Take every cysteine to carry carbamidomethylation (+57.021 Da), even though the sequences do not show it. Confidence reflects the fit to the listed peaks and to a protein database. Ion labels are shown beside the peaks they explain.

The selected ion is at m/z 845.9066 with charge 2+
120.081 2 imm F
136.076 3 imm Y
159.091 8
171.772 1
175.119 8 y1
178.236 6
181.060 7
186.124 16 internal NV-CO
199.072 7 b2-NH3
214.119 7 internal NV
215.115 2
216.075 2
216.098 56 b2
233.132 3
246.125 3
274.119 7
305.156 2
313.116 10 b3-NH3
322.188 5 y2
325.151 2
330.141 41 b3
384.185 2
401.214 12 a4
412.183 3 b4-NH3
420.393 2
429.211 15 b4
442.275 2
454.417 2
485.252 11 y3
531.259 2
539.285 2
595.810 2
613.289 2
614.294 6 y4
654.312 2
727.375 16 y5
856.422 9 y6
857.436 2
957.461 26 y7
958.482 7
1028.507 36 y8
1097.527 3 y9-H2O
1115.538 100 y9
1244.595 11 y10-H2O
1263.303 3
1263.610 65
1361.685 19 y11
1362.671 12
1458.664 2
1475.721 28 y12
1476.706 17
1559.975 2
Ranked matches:
1) SQNVFSATELEYFR (confidence 99%)
Mass error: -0.7 ppm | Matched intensity: 73% | Bond coverage: 12 of 13 | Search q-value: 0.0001 | Protein: Non-structural maintenance of chromosomes element 1 homolog (LOC113496630, A0A7E5VTS0) | Protein positions: 85-98 | Order not shown by the fragments: S1-Q2

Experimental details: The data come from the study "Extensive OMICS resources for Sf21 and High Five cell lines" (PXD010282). Species listed for the study: Spodoptera frugiperda and Trichoplusia ni. The sample: strain: High Five; material: cells; extract: tryptic peptides, high pH reversed-phase prefractionated; method: MaxQuant Andromeda peak list, HCD FTMS. Proteins were subjected to digestion with trypsin. Fragment m/z values are singly charged equivalents where a charge could be assigned, and as recorded otherwise.